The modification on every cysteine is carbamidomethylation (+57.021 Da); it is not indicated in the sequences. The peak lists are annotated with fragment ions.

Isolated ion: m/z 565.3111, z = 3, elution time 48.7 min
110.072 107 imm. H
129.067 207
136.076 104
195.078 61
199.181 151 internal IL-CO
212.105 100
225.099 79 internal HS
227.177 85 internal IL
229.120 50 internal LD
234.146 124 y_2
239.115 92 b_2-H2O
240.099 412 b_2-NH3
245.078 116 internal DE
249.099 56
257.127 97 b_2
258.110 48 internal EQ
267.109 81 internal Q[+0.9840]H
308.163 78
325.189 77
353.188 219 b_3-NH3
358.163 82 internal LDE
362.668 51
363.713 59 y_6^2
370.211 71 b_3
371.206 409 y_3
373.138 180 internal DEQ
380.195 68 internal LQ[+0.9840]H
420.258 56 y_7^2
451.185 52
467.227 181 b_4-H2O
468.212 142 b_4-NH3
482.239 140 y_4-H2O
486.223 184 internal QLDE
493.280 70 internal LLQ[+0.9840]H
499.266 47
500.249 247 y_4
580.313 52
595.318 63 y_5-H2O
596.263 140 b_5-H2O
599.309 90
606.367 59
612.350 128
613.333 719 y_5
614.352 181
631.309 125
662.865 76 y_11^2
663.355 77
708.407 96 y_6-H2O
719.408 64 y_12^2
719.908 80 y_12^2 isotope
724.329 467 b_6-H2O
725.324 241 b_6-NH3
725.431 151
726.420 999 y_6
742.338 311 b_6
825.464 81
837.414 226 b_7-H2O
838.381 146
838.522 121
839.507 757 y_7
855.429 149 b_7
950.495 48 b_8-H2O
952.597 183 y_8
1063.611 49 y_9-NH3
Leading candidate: QQLDEQILLLQ[+0.9840]HSK
Confidence in the match: 0.99
Modified residues: deamidation on Q11 | Theoretical neutral mass: 1692.9046 Da | Mass error: +4.0 ppm | Share of listed intensity explained: 80% | Observed mass: 1692.911 Da

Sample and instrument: The biological material was derived from Homo sapiens. Digested with trypsin. Fragmentation = HCD.